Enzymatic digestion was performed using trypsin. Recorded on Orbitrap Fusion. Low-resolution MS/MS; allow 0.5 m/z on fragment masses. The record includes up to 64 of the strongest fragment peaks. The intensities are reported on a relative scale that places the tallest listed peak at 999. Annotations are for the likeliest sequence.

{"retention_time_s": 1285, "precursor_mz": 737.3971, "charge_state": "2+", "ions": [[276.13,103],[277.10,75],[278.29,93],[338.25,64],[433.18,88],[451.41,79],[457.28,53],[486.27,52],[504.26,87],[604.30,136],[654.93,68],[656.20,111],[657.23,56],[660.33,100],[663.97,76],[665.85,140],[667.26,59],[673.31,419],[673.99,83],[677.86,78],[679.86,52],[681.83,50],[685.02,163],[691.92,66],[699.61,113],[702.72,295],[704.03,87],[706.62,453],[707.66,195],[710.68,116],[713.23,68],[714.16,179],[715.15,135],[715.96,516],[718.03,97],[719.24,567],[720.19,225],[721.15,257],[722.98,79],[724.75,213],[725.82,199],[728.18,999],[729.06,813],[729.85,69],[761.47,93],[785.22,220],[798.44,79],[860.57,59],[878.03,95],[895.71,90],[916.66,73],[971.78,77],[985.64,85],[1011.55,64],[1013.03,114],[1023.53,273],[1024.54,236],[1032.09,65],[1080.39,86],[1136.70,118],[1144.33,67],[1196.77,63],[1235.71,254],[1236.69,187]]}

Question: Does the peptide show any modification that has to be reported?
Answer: None.

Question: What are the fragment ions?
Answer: 278.29 [y2] | 504.26 [y4] | 660.33 [y5] | 761.47 [y6] | 860.57 [y7] | 1023.53 [y8] | 1136.70 [y9] | 1235.71 [y10] | 338.25 [b3] | 451.41 [b4] | 713.23 [b6] | 1196.77 [b10] | 486.27 [y4-H2O] | 433.18 [b4-H2O] | 728.18 [precursor-H2O^2] | 1236.69 [y10+i]

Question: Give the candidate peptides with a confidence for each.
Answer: HTVLYVTRPEMK
Estimated confidence: firm
Lower-ranked matches: none

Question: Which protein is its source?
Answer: Lactate racemization operon protein LarA (B2M23_08290, A0AAC9QTJ0), residues 369 to 380 (not unique: other genes encoding it, 2).